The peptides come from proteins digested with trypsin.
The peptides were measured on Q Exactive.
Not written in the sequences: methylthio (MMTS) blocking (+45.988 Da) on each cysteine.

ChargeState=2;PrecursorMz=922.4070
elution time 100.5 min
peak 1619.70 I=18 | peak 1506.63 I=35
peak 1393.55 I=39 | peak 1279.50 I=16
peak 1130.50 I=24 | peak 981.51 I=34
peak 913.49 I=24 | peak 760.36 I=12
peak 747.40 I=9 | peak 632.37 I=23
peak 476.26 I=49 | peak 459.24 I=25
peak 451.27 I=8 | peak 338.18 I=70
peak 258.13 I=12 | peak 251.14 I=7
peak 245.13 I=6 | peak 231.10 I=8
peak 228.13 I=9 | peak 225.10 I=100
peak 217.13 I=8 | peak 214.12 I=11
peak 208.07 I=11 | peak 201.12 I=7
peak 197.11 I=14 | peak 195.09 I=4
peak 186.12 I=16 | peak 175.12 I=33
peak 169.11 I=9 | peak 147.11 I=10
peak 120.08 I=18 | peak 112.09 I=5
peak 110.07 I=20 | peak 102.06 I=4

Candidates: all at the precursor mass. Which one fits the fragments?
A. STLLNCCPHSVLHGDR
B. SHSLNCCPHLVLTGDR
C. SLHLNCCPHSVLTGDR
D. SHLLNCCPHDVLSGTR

The peptide is SHLLNCCPHDVLSGTR (D).

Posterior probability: 0.99
Peak annotations: 110.07: immonium H; 112.09: immonium R-NH3; 225.10: b2; 228.13: int LN; 338.18: b3; 451.27: b4; 632.37: y6; 747.40: y7; 981.51: y9; 1130.50: y10; 1279.50: y11; 1393.55: y12; 1506.63: y13; 1619.70: y14